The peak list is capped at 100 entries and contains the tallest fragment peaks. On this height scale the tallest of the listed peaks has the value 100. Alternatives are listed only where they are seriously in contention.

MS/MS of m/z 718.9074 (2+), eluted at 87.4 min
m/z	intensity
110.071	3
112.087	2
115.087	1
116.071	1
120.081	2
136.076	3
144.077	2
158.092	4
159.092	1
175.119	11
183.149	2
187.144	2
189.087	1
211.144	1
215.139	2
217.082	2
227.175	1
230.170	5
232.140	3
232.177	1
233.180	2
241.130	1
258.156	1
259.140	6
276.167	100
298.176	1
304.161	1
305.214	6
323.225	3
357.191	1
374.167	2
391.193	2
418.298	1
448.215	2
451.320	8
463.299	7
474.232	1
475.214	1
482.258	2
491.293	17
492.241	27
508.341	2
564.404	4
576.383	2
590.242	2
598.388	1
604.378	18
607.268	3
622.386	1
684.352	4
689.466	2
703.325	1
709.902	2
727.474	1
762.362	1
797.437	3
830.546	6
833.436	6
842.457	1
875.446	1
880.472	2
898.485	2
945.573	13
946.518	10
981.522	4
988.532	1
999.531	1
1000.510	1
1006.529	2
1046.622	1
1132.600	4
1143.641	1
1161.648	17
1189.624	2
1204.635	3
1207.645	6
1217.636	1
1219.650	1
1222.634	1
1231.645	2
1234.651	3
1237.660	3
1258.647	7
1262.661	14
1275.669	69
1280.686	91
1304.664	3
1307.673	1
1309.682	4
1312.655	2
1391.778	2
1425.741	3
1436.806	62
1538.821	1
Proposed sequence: (tmtpro)-WLLLDTDTR
Chance of being right: 99%
Modified residues: a TMTpro tag on the N-terminus; Molecular formula: C59[13C]7H106N14[15N]2O19; Monoisotopic mass: 1435.7996 Da; Backbone bonds with an ion: 7 of 8; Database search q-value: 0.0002; Protein's organism: Rattus norvegicus; Measured neutral mass: 1435.800 Da; Residues the ladder does not order: none
Peak annotations: 112.09 (Imm-R-NH3); 158.09 (y1-NH3); 159.09 (Imm-W); 175.12 (y1); 189.09 (internal DT-CO); 217.08 (internal DT); 227.18 (internal LL); 258.16 (y2-H2O); 259.14 (y2-NH3); 276.17 (y2); 305.21 (intact tag); 374.17 (y3-NH3); 391.19 (y3); 463.30 (a1); 474.23 (y4-H2O); 475.21 (y4-NH3); 491.29 (b1); 492.24 (y4); 576.38 (a2); 590.24 (y5-NH3); 604.38 (b2); 607.27 (y5); 689.47 (a3); 703.33 (y6-NH3); 709.90 (precursor-H2O^2+); 830.55 (b4); 833.44 (y7); 945.57 (b5); 946.52 (y8); 1046.62 (b6); 1143.64 (b7-H2O); 1161.65 (b7); 1436.81 (precursor)

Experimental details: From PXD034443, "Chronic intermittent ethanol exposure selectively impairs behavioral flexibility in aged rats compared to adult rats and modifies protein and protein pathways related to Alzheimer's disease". The analysed material came from Rattus norvegicus. Experimental condition: material: hippocampus; time: young adult (8 weeks old at start); tmt mix: ethanol gavage and water gavage rats; fraction: 12. Peptides were produced with trypsin as the protease. The instrument was Q Exactive HF.